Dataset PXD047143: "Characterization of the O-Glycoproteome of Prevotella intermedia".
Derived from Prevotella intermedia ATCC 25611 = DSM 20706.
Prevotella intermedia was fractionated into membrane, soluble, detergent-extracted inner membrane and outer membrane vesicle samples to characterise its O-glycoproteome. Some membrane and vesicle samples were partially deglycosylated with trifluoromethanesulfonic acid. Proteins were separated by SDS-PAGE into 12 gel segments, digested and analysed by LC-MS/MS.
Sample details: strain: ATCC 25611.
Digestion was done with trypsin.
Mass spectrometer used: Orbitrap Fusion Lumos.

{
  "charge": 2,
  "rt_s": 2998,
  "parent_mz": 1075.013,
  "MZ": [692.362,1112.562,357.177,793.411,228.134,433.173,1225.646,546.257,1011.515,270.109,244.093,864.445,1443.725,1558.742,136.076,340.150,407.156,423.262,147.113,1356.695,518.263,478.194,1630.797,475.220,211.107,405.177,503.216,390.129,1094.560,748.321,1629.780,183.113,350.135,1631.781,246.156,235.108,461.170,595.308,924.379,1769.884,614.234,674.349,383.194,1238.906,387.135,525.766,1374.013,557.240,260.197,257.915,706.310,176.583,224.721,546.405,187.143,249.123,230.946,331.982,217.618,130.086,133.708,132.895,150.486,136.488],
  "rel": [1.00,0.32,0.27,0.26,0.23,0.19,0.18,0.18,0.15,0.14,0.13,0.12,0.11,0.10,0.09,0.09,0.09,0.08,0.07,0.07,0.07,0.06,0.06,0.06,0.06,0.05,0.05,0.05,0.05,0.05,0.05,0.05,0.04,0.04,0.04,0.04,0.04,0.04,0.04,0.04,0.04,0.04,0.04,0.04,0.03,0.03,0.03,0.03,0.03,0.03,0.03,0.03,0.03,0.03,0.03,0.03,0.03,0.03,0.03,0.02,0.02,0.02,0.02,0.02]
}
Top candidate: LNEYADSMITFATPGDYIK
Reliability: 99%
Other contenders: none
Calculated mass: 2148.0085 Da | Share of listed intensity explained: 81% | Bonds covered: 16 of 18 | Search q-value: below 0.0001 | Order taken from the database: L1-N2, G15-D16
Peak annotations:
y1-NH3: 130.086
imm. Y: 136.076
y1: 147.113
b2-NH3: 211.107
b2: 228.134
int(YA): 235.108
int(NE): 244.093
int(TF): 249.123
y2: 260.197
int(PGD): 270.109
b3-NH3: 340.150
int(YAD): 350.135
b3: 357.177
int(NEY): 407.156
y3: 423.262
int(PGDY): 433.173
int(NEYA): 478.194
b4-NH3: 503.216
int(PGDYI): 546.257
y5: 595.308
y6-H2O: 674.349
y6: 692.362
b6: 706.310
y7: 793.411
y8: 864.445
b8: 924.379
y9: 1011.515
y10-H2O: 1094.560
y10: 1112.562
y11: 1225.646
y12: 1356.695
y13: 1443.725
y14: 1558.742
y15: 1629.780
y15 M+1: 1630.797